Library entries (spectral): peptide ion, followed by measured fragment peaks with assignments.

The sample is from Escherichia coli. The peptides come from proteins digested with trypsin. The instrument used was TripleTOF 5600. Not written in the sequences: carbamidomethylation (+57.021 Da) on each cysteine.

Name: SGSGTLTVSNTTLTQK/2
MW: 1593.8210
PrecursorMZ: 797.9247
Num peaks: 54
112.046 173
136.058 228
152.054 173
230.099 142
275.169 216 y2
372.146 302 b5-H2O
376.219 259 y3
390.160 173 b5
414.210 142
440.217 173
457.241 173
467.234 389
485.225 142
485.253 259
513.085 173
540.154 86
551.244 86
568.268 184
586.313 272
590.335 87
594.534 86
604.293 130 b7
611.081 173
667.346 86
685.356 585 b8-H2O
691.397 130 y6
703.368 130 b8
716.877 86 y14-H2O++
772.383 86 b9-H2O
779.908 86
788.916 432 precursor-H2O++
788.969 153
805.446 302 y7
848.480 86
892.457 389
892.486 475 y8
892.529 173
923.442 87
987.466 130 b11-H2O
991.515 87
991.573 518
1008.183 86
1048.456 130
1092.599 999 y10
1092.645 303
1147.614 87
1187.658 153 y11-H2O
1188.644 86 y11-NH3
1205.627 130
1205.703 228
1219.653 86
1302.684 86
1306.755 98
1528.833 86
Confidence in the match: 99%